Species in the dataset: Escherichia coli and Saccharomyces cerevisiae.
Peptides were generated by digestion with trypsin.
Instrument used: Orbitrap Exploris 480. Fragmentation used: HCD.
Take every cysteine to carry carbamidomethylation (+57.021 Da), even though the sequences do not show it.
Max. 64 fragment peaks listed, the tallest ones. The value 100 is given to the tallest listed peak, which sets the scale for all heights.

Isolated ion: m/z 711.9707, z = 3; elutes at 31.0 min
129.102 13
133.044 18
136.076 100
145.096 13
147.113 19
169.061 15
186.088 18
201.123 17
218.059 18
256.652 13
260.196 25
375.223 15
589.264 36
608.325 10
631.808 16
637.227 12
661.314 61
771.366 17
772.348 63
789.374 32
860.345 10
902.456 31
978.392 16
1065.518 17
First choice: GQGCYASAGGCYLQGNDDLK
Certainty: 90%
Mods: only the fixed ones; Molecular formula: C87H132N26O33S2; Calculated mass: 2132.8892 Da; Precursor mass error: +0.5 ppm; Bond coverage: 8 of 19; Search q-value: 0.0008; Protein match: Ferrienterobactin receptor (fepA, P05825); Protein positions: 506-525; Observed mass: 2132.890 Da; Stretches of unproven order: G1-Q2, G3-C11, G15-D17
Labelled peaks: y1-H2O = 129.10; C(cam) immonium = 133.04; Y immonium = 136.08; y1 = 147.11; b2-NH3 = 169.06; b2 = 186.09; internal GC = 218.06; y2 = 260.20; y3 = 375.22; y6 = 661.31; y7-H2O = 771.37; y7-NH3 = 772.35; y7 = 789.37; y8 = 902.46; y9 = 1065.52